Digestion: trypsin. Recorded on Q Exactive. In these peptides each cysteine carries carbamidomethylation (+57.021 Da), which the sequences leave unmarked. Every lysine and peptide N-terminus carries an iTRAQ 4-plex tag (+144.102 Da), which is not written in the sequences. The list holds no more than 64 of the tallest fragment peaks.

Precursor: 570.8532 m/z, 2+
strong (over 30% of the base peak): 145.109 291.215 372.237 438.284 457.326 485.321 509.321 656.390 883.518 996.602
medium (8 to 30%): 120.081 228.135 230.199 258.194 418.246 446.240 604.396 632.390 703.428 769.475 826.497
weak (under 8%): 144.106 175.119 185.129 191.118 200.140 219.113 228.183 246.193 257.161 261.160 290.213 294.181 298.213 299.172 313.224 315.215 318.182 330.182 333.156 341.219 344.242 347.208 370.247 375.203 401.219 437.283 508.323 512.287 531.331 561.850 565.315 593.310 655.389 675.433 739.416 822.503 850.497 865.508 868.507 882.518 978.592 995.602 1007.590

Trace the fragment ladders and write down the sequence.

Precursor: m/z 570.8532; charge: 2+; neutral mass: 1139.692 Da.

For the y series, read from the C-terminus and start from water plus a proton (19.018):
y1 291.215: +272.197 = K(+144.10)
y2 438.284: +147.069 = F
y3 509.321: +71.037 = A
y4 656.390: +147.069 = F
y5 769.475: +113.085 = L/I
y6 826.497: +57.022 = G
y7 883.518: +57.021 = G
Subtracting the last y ion from MH+: 257.18 = L/I with the terminal +144.10

b-ion ladder, read starting at the N-terminus, from a single proton (1.007):
b1 258.194: +257.187 = L/I with the terminal +144.10
b2 315.215: +57.021 = G
b3 372.237: +57.022 = G
b4 485.321: +113.084 = L/I
b5 632.390: +147.069 = F
b6 703.428: +71.038 = A
b7 850.497: +147.069 = F
What is left from the last b ion to MH+ less water: 272.19 = K(+144.10)

Sequence matched: IGGIFAFK (theoretical mass 1139.695 Da). The ladders do not distinguish L from I.

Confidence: 0.99
Fragment matches:
  291.215 y1
  438.284 y2
  509.321 y3
  656.390 y4
  769.475 y5
  826.497 y6
  883.518 y7
  258.194 b1
  315.215 b2
  372.237 b3
  485.321 b4
  632.390 b5
  703.428 b6
  850.497 b7
  230.199 a1
  344.242 a3
  457.326 a4
  604.396 a5
  675.433 a6
  822.503 a7
  561.850 parent-H2O++
  191.118 FA-CO internal
  219.113 FA internal
  228.135 GGI internal
  261.160 IF internal
  318.182 GIF internal
  375.203 GGIF internal
  120.081 immonium F
  145.109 intact tag